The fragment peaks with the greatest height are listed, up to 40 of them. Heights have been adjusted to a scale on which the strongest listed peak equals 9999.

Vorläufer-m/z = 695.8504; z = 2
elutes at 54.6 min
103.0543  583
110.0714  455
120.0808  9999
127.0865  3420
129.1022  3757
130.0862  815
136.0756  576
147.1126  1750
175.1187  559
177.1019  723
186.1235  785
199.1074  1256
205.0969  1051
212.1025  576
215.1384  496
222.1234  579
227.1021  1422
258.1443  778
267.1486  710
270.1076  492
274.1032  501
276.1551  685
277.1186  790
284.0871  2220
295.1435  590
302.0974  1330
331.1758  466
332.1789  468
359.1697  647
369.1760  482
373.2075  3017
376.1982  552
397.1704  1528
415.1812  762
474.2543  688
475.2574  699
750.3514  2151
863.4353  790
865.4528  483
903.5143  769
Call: (+27.99)-EGSLLLPNYNSR, 90%
Chemical formula: C60H95N17O21 | Calculated monoisotopic mass: 1389.6888 Da | Precursor error: -1.9 ppm | Explained intensity: 23% | Cleavages seen: 5 of 11 | Precursor neutral mass: 1389.686 Da | Stretches of unproven order: E1-S3, P7-S11
Peak identities: 136.0756 Imm-Y | 175.1187 y(1) | 258.1443 internal-GSL | 274.1032 a(3) | 284.0871 b(3)-H2O | 302.0974 b(3) | 359.1697 y(3)-NH3 | 397.1704 b(4)-H2O | 415.1812 b(4) | 750.3514 y(6) | 863.4353 y(7)

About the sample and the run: Protease used: trypsin. Peptide fragmentation: HCD.